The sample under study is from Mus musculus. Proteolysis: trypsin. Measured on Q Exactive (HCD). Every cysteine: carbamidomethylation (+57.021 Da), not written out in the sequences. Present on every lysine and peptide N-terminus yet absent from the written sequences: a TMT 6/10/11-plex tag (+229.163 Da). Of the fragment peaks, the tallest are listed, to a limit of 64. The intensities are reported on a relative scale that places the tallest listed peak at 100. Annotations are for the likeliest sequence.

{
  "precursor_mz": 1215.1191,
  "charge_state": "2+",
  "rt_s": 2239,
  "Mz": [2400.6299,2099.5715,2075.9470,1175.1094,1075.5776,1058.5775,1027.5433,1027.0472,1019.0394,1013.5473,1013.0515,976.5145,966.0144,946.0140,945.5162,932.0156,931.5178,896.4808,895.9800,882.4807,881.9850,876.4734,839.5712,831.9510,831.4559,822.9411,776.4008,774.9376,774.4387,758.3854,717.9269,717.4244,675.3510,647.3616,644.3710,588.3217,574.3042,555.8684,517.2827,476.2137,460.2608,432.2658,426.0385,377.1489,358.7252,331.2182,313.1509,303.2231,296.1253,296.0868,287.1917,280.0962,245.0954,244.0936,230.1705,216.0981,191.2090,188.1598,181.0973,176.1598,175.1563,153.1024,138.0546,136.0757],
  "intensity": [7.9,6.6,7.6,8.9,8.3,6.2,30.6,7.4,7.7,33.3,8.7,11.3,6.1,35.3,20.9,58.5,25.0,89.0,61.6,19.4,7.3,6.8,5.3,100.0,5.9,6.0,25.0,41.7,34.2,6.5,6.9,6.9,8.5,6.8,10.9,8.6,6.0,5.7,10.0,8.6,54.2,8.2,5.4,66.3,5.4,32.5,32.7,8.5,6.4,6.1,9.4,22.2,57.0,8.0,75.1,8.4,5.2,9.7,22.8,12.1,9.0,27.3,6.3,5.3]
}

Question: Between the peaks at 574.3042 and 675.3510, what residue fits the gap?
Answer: The interval measures 101.0468 and matches threonine (T), residue mass 101.0477.

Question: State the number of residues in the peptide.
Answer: 18 residues in total.

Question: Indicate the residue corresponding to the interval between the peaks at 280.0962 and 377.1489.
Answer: The residue mass of proline (P) is 97.0528, which matches the gap of 97.0527.

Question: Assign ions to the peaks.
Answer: 136.0757 Y immonium; 216.0981 y2-CH4SO; 230.1705 cleaved tag; 244.0936 internal-EGG; 280.0962 y2; 303.2231 a1; 313.1509 y3-CH4SO; 331.2182 b1; 377.1489 y3; 432.2658 a2; 460.2608 b2; 476.2137 y4-CH4SO; 517.2827 b3; 574.3042 b4; 588.3217 internal-KDD; 675.3510 b5; 758.3854 b6-H2O; 774.4387 b11²⁺; 774.9376 b11²⁺ isotope; 776.4008 b6; 822.9411 b12-H2O²⁺; 831.9510 b12²⁺; 895.9800 b13²⁺; 896.4808 b13²⁺ isotope; 945.5162 b14²⁺; 946.0140 b14²⁺ isotope; 976.5145 b8; 1027.0472 b15²⁺; 1075.5776 b9

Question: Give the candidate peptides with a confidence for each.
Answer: TEGGTTVTVKDDQVYPM[Oxidation]N (0.99)

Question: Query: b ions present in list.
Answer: b1, b2, b3, b4, b5, b6, b8, b9, b11, b12, b13, b14 and b15.

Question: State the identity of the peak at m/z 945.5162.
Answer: The peak at m/z 945.5162 is assigned to b14²⁺, which represents the first 14 residues (TEGGTTVTVKDDQV), charge 2+.

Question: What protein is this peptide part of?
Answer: Myosin-1 (Myh1, Q5SX40), residues 64 to 81.

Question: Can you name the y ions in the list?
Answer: y2 and y3.